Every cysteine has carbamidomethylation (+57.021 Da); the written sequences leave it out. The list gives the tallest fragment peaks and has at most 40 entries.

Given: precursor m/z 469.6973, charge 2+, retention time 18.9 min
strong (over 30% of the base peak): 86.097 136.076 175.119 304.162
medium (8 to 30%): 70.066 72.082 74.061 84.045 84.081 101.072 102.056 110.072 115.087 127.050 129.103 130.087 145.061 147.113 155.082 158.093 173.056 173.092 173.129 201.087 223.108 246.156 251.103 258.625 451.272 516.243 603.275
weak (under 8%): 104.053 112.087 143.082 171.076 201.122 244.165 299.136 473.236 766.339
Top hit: GDYSPDER
Est. probability: 98%
Mods: none
Formula: C38H55N11O17
Monoisotopic mass: 937.3777 Da
From protein: Probable 2-oxoadipate dehydrogenase complex component E1 homolog (ogdh-2, Q23629)
Neutral mass: 937.380 Da
Fragment ions: 175.119 (y1), 304.162 (y2), 516.243 (y4), 258.625 (y4^2+), 603.275 (y5), 766.339 (y6), 173.056 (b2), 158.093 (y1-NH3), 145.061 (a2), 223.108 (int(YS-CO)), 251.103 (int(YS)), 70.066 (immonium P), 84.045 (immonium E-H2O), 102.056 (immonium E), 112.087 (immonium R-NH3), 136.076 (immonium Y)

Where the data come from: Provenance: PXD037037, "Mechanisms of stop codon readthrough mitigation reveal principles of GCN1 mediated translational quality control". The study covers Caenorhabditis elegans and Homo sapiens. The study examines how metazoan cells clear proteins made by stop codon readthrough into the 3′UTR, involving the BAG6 chaperone complex and the ribosome collision sensor GCN1. Proteomics covers affinity pull-downs (GFP-Trap interactome and mRNA pull-down of a YFP reporter) from C. elegans and samples from human HEK293 cells. Protease for the digest: trypsin. Acquisition details: instrument Q Exactive HF, fragmentation HCD.